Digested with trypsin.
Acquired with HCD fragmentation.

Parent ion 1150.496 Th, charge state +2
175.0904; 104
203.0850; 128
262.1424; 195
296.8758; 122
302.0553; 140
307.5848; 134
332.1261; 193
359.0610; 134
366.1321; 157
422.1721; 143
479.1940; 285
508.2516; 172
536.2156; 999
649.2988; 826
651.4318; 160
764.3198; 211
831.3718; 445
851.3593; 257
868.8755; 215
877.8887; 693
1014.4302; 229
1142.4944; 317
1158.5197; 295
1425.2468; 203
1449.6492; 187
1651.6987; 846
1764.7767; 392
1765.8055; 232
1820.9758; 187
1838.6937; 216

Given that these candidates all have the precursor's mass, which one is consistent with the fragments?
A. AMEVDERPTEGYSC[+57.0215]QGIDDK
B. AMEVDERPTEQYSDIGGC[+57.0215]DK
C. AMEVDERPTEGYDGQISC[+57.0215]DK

Select B (AMEVDERPTEQYSDIGGC[+57.0215]DK). b and y ions matched: 7 for A, 17 for B and 8 for C.

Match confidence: confident
Fragment assignments:
262.1424  y2
422.1721  y3
479.1940  y4
536.2156  y5
649.2988  y6
764.3198  y7
851.3593  y8
1014.4302  y9
1142.4944  y10
877.8887  y15^2
203.0850  b2
332.1261  b3
831.3718  b7
1158.5197  b10
1449.6492  b12
1651.6987  b14
1764.7767  b15
868.8755  y15-H2O^2
175.0904  a2
366.1321  int(YSD)